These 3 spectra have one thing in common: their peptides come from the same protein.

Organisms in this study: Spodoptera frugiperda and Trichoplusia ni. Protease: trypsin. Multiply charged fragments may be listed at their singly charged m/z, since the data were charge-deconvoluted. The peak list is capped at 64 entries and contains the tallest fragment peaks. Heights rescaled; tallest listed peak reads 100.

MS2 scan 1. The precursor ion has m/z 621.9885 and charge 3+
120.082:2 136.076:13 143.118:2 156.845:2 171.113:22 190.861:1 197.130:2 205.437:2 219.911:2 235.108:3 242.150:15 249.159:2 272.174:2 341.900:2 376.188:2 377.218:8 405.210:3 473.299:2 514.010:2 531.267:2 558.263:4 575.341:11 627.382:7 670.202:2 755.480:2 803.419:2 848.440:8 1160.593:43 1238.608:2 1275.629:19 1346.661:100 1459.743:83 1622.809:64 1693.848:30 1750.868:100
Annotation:
272.174,y2 +PR
575.341,y4 +RF
531.267,y8^2+
1160.593,y9 +V
1275.629,y10 +D
1346.661,y11 +A
1459.743,y12 +I
1622.809,y13 +Y
1693.848,y14 +A
1750.868,y15 +G
171.113,b2 +LG
242.150,b3 +A
405.210,b4 +Y
143.118,a2
377.218,a4
235.108,int. AY
120.082,F immonium
136.076,Y immonium
Peptide call: LGAYIADVFSHDRFPR (99%)

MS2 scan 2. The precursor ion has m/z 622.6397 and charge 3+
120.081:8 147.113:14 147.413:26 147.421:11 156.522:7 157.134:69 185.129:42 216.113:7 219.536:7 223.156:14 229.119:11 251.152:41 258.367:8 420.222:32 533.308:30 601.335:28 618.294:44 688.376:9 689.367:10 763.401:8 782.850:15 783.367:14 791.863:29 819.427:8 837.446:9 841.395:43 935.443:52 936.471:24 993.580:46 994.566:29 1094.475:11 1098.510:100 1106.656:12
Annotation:
420.222,y4
533.308,y5 +I
763.401,y7 +TE
935.443,y9 +GD
1098.510,y10 +Y
618.294,y11^2+ +H
791.863,y14^2+ +EFA
841.395,y15^2+ +V
185.129,b2 +AL
782.850,y14-H2O^2+
157.134,a2
229.119,int. VE
120.081,F immonium
Peptide call: ALVEFAHYGDTEISASR (99%)

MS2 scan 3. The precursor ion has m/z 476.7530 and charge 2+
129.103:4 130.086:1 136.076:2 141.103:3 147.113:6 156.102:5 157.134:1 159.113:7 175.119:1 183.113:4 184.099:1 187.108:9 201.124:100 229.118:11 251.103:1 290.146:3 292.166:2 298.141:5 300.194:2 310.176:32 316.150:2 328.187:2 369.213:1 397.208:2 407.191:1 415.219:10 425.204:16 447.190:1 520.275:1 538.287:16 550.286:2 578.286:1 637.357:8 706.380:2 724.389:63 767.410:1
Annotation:
147.113,y1 +K
310.176,y2 +Y
425.204,y3 +D
538.287,y4 +I
637.357,y5 +V
724.389,y6 +S
229.118,b2 +DI
316.150,b3 +S
415.219,b4 +V
129.103,y1-H2O
130.086,y1-NH3
292.166,y2-H2O
407.191,y3-H2O
520.275,y4-H2O
706.380,y6-H2O
298.141,b3-H2O
397.208,b4-H2O
201.124,a2
159.113,int. SV-CO
187.108,int. SV
300.194,int. ISV
328.187,int. VID
136.076,Y immonium
Peptide call: DISVIDYK (99%)

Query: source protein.
protein-tyrosine-phosphatase (LOC113497970, A0A7E5VZB1, Trichoplusia ni).

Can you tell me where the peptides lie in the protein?
DISVIDYK (608-615), LGAYIADVFSHDRFPR (624-639), ALVEFAHYGDTEISASR (1167-1183).

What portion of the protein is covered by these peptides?
41 of 1475 amino acid residues (3%).